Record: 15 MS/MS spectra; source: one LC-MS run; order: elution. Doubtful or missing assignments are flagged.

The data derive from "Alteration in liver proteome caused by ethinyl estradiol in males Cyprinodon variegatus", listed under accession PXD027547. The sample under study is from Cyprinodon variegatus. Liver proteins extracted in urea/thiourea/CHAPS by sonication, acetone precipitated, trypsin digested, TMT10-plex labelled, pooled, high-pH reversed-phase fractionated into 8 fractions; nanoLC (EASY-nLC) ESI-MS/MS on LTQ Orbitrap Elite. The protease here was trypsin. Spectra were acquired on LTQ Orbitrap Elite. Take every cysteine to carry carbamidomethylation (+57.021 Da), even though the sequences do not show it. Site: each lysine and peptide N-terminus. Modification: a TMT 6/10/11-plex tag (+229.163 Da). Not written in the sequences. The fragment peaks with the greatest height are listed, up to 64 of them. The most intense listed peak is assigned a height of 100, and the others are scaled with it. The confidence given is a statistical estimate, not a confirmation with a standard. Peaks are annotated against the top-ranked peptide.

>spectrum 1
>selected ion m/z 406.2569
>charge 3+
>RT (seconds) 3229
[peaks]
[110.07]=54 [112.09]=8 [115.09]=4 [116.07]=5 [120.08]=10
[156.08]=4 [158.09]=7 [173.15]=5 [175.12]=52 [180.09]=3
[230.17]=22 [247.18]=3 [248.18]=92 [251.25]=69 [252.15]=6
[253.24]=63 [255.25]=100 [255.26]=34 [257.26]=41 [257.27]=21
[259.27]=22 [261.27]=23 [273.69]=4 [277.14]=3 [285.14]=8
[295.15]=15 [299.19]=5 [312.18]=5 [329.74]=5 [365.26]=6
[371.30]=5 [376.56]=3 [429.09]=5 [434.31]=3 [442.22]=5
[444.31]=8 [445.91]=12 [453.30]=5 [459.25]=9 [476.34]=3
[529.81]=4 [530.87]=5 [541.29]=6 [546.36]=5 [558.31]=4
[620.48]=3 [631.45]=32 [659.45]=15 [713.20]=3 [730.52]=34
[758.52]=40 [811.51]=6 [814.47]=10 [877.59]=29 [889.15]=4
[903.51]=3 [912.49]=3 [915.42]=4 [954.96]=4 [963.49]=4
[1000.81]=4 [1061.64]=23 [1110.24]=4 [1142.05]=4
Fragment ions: none made
What it could be: no peptide assigned

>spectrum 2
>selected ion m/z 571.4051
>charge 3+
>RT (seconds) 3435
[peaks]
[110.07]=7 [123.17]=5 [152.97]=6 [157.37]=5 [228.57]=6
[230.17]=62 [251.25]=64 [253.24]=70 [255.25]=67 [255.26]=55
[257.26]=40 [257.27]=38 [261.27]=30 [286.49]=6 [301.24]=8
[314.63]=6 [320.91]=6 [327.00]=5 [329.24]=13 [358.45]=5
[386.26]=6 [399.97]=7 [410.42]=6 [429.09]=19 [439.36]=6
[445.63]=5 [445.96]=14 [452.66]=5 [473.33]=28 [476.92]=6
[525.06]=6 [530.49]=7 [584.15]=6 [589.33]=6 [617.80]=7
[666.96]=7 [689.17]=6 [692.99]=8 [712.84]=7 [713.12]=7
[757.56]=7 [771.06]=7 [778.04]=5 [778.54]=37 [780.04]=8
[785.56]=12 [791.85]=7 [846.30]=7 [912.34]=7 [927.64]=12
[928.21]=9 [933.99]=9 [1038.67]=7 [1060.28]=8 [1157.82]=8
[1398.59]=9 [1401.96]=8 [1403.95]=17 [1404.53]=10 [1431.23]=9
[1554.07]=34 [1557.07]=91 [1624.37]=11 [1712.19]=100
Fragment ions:
473.33 → y2 +PK
927.64 → y4 +PK
329.24 → b1 +V
785.56 → b3 +VK
301.24 → a1
757.56 → a3
1712.19 → parent
230.17 → tag ion
What it could be: {"VVKPKPK": "25%", "something else": "75%"}

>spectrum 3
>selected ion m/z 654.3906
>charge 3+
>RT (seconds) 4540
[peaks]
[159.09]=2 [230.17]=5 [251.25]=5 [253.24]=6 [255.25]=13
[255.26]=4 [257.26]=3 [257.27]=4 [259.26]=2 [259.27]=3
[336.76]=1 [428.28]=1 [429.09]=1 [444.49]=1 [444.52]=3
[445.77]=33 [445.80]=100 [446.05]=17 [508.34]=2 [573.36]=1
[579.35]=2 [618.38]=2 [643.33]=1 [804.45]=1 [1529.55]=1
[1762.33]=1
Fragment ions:
618.38 → y3 +QNK
804.45 → y4 +W
579.35 → b7^2+
159.09 → imm W
230.17 → tag ion
What it could be: {"KLTGGQNWQNK": "60%", "something else": "40%"}

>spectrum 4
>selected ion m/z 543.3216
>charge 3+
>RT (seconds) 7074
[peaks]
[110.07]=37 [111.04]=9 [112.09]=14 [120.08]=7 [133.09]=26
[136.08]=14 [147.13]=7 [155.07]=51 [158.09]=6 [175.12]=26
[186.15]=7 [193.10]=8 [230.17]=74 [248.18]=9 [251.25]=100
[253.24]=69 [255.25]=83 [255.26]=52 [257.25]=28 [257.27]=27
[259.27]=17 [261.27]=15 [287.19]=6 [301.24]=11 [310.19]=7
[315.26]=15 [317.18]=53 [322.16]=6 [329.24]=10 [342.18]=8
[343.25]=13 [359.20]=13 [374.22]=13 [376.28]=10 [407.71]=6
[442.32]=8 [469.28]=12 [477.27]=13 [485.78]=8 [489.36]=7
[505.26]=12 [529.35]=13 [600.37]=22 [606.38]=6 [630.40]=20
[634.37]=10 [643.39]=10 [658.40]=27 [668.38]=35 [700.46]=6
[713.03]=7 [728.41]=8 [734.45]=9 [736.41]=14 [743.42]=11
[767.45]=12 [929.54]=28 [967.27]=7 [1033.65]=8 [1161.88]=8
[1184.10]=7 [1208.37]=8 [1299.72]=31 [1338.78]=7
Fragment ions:
175.12 → y1 +R
359.20 → y3 +PS
485.78 → y8^2+
1299.72 → y11 +LSE
329.24 → b1 +V
442.32 → b2 +L
529.35 → b3 +S
658.40 → b4 +E
158.09 → y1-NH3
342.18 → y3-NH3
668.38 → y6-NH3
767.45 → y7-NH3
477.27 → y8-NH3^2+
301.24 → a1
630.40 → a4
112.09 → imm R-NH3
230.17 → tag ion
What it could be: {"VLSEWVGLRPSR": "85%", "something else": "15%"}

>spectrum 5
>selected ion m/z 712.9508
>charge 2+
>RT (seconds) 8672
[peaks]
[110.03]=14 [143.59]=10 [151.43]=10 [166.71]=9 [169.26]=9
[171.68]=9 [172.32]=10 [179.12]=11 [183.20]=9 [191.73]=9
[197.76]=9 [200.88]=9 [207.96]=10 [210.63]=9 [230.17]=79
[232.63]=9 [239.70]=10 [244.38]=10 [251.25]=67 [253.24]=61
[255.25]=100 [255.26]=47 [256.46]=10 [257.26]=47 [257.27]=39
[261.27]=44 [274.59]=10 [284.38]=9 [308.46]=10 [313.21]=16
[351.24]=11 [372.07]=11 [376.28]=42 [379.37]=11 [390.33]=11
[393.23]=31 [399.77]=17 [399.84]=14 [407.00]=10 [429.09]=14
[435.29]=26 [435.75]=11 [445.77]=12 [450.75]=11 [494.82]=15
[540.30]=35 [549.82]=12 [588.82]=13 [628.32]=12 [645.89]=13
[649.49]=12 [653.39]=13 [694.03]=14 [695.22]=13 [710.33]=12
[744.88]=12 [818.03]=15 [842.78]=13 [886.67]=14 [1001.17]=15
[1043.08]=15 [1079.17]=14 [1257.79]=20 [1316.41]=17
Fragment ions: none made
What it could be: no reliable match

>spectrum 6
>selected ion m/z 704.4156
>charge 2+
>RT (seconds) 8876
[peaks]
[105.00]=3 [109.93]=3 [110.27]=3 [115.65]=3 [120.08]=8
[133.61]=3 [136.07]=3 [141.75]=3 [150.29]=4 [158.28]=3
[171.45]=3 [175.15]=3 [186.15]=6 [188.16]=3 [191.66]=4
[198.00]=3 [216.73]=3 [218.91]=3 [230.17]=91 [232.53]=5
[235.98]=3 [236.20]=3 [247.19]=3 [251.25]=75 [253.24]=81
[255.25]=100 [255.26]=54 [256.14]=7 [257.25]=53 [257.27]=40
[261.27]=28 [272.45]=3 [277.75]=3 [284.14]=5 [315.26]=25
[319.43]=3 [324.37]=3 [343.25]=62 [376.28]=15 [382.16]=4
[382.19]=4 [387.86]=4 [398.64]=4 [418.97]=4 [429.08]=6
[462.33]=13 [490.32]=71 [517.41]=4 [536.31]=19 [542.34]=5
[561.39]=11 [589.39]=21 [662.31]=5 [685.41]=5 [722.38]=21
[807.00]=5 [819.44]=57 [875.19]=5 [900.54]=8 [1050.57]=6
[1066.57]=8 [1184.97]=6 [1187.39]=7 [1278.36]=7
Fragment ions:
376.28 → y1 +K
536.31 → y2 +C
722.38 → y3 +W
819.44 → y4 +P
343.25 → b1 +L
490.32 → b2 +F
589.39 → b3 +V
315.26 → a1
462.33 → a2
561.39 → a3
120.08 → imm F
230.17 → tag ion
What it could be: {"LFVPWCK": "80%", "something else": "20%"}

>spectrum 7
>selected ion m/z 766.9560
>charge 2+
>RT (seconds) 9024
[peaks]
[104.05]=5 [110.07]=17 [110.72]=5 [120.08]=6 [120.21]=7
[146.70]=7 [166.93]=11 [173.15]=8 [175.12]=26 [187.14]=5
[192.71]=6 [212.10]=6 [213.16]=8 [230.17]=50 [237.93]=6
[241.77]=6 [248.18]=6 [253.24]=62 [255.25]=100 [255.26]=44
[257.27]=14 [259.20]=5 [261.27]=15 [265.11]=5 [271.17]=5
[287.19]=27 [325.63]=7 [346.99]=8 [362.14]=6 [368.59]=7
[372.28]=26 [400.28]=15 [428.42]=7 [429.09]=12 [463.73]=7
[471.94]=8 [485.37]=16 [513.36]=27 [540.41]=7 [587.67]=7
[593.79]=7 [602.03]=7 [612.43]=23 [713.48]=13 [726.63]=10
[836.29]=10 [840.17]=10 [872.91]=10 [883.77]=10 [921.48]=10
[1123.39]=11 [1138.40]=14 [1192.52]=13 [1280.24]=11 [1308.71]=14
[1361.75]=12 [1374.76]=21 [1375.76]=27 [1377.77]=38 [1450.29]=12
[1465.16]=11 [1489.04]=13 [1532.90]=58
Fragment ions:
175.12 → y1 +R
921.48 → y9
287.19 → b1 +G
400.28 → b2 +L
513.36 → b3 +I
612.43 → b4 +V
713.48 → b5 +T
271.17 → y2-NH3
259.20 → a1
372.28 → a2
485.37 → a3
1532.90 → parent
104.05 → imm M
230.17 → tag ion
What it could be: {"GLIVTISSMGGLR": "80%", "something else": "20%"}

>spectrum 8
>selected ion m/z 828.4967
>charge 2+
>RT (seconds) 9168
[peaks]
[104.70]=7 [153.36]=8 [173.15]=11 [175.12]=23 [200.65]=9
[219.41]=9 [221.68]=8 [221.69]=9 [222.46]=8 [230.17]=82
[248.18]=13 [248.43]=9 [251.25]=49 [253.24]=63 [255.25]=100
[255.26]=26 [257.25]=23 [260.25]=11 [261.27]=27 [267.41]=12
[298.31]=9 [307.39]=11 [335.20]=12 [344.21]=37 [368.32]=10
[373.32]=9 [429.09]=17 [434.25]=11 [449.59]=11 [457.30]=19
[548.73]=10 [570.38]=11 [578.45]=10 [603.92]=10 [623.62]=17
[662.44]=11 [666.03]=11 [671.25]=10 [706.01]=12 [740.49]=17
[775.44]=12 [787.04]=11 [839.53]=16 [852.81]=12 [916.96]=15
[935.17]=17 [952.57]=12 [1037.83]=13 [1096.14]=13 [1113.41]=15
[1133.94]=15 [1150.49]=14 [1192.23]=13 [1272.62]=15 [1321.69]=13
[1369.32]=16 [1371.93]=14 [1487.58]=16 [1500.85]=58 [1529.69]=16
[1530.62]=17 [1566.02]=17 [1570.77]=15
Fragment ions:
175.12 → y1 +R
344.21 → b1 +N
457.30 → b2 +L
570.38 → b3 +L
740.49 → b5 +LG
230.17 → tag ion
What it could be: {"NLLLGVCQLGALR": "65%", "something else": "35%"}

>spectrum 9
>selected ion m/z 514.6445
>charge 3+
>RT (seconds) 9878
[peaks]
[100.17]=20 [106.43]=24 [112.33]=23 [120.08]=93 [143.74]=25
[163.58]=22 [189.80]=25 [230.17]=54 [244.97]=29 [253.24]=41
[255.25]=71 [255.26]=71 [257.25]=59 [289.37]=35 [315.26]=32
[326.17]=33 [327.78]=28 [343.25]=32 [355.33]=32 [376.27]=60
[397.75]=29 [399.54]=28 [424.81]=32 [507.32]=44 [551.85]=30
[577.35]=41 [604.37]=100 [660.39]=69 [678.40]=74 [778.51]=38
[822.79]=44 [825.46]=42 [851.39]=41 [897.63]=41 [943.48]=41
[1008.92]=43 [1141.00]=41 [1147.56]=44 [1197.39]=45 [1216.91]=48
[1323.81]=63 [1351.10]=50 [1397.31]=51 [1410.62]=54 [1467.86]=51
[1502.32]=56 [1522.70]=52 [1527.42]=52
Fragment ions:
376.27 → y1 +K
507.32 → y2 +M
604.37 → y3 +P
343.25 → b1 +L
577.35 → b3 +FS
678.40 → b4 +T
825.46 → b5 +F
660.39 → b4-H2O
315.26 → a1
120.08 → imm F
230.17 → tag ion
What it could be: {"LFSTFIPMK": "98%"}

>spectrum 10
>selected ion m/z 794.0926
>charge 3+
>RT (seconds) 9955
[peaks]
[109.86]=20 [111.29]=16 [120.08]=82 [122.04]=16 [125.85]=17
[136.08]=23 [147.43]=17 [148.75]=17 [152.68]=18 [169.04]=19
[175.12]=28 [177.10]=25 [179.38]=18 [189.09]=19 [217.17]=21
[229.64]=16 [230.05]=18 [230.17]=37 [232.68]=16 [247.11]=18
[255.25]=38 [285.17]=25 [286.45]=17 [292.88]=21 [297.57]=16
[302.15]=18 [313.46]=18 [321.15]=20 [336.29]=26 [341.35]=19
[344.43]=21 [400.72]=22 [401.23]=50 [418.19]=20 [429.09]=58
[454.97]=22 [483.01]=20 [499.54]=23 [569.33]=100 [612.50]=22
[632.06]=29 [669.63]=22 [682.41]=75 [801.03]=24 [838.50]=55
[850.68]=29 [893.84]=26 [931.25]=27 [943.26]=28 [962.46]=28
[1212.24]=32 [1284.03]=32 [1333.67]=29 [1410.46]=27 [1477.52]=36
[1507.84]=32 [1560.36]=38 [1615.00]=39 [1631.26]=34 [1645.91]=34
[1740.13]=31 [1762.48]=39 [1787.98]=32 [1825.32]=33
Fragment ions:
175.12 → y1 +R
401.23 → b2 +GN
569.33 → b4 +PA
682.41 → b5 +L
838.50 → b7 +VG
120.08 → imm F
230.17 → tag ion
What it could be: {"GNPALVGFISGQQATFWTTR": "75%", "something else": "25%"}

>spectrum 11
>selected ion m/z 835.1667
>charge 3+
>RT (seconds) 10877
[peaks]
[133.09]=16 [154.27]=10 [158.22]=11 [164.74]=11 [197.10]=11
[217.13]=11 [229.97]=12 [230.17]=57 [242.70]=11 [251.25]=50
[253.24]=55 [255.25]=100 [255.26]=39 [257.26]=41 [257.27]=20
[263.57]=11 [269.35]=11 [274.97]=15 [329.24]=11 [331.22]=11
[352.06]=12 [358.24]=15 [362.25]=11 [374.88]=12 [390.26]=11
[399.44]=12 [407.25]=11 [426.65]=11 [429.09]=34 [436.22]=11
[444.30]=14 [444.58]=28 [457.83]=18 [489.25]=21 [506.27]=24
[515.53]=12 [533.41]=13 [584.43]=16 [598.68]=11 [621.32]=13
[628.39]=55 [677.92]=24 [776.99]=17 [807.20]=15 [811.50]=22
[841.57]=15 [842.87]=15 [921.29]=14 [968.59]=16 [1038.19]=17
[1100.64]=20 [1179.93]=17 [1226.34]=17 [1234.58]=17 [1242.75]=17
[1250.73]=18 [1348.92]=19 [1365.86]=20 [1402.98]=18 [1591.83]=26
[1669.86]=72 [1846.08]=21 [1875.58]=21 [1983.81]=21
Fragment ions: none made
What it could be: none found

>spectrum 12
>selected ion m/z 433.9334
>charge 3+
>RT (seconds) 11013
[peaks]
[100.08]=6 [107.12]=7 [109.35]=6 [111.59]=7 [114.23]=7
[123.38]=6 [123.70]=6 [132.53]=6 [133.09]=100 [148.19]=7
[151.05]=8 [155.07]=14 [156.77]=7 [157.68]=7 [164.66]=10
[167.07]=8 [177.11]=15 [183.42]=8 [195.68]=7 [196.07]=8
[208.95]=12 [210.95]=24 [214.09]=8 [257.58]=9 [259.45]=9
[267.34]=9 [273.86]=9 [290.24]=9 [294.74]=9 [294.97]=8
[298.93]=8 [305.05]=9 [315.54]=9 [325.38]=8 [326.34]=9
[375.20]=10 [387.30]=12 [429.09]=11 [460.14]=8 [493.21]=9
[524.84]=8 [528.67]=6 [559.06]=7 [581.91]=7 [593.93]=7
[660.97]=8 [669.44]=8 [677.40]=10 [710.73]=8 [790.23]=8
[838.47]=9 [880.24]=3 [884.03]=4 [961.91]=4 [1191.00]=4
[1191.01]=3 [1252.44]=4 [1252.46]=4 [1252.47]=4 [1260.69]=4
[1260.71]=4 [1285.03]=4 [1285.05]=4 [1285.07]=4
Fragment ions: none made
What it could be: unknown

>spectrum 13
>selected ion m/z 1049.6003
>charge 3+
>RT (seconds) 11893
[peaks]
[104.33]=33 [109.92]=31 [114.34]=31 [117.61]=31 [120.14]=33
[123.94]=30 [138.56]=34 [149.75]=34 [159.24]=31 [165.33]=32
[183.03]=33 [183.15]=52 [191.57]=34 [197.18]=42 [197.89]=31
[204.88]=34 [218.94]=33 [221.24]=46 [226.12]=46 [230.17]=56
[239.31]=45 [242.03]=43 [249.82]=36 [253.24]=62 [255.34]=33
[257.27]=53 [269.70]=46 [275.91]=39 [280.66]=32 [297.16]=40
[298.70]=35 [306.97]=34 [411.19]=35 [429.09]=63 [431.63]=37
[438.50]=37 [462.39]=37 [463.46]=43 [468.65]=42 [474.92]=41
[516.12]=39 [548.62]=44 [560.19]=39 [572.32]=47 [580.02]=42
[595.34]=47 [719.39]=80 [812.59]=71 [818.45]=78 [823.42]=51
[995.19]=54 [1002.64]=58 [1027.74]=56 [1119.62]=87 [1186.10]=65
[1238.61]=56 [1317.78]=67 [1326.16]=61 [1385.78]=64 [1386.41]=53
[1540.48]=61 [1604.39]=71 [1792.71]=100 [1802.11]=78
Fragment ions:
1317.78 → y11
572.32 → b3 +DLN
719.39 → b4 +F
818.45 → b5 +V
1119.62 → b8 +TIS
230.17 → tag ion
What it could be: {"DLNFVTISSPLATQIPQAVGAAYALK": "50%", "something else": "50%"}

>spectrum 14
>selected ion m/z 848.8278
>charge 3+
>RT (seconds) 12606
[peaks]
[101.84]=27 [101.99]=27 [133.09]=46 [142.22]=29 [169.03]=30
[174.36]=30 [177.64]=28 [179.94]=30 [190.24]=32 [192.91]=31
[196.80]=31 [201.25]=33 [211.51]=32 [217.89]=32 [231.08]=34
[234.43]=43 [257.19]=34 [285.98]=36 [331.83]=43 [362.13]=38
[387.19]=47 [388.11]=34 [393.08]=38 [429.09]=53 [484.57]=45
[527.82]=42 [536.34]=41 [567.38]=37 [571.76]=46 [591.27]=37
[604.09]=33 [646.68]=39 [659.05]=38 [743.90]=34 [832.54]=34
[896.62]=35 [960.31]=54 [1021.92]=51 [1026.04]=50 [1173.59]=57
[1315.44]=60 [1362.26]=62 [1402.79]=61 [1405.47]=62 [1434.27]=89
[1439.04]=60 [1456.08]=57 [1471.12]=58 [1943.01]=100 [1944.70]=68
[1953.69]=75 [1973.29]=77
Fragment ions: none made
What it could be: no peptide assigned

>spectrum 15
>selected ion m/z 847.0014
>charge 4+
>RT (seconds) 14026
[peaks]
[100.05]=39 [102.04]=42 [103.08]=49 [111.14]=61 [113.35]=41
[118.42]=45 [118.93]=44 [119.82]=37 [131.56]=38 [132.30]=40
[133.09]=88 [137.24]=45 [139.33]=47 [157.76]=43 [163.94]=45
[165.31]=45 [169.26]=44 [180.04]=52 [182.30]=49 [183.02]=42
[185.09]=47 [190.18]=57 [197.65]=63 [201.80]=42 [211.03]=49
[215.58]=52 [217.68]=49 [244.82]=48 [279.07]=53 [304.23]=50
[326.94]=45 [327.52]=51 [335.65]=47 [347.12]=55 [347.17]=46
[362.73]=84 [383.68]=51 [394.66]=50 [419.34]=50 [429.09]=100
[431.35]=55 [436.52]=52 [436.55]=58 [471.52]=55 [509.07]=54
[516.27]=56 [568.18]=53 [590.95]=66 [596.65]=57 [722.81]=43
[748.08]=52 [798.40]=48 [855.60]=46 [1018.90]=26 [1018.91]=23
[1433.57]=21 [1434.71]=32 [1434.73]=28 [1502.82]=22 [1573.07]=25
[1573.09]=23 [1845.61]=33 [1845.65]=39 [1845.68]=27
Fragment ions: none made
What it could be: unidentified